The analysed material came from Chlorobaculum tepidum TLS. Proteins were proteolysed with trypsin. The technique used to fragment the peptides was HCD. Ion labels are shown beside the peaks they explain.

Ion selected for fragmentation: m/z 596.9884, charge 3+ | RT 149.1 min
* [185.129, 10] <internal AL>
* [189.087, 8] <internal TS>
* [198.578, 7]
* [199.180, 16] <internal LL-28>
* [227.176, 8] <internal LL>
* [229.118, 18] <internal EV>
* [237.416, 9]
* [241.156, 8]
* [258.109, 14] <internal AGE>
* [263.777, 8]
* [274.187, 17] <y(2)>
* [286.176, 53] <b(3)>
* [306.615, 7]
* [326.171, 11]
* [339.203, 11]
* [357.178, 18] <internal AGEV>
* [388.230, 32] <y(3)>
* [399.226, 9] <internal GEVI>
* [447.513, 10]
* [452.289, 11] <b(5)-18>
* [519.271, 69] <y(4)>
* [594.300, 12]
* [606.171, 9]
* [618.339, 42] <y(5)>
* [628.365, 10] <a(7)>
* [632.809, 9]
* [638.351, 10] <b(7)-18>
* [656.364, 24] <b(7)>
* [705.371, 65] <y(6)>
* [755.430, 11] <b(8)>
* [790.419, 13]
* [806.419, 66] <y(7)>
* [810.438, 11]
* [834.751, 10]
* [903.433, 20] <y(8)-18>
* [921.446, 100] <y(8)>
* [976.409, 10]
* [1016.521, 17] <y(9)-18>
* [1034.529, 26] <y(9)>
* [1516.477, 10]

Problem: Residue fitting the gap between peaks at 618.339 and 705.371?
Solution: Subtraction gives 87.032, which matches the residue mass of serine (S) (87.032).

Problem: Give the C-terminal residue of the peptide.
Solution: Arginine, symbol R.

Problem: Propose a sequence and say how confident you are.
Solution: TALLAGEVIDTSVMNVR [99%]

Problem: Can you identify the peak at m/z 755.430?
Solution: Identity of m/z 755.430: b(8) - the first 8 residues (TALLAGEV), charge 1+.

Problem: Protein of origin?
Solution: Isocitrate dehydrogenase [NADP] (icd, Q8KFH5), residues 215 to 231.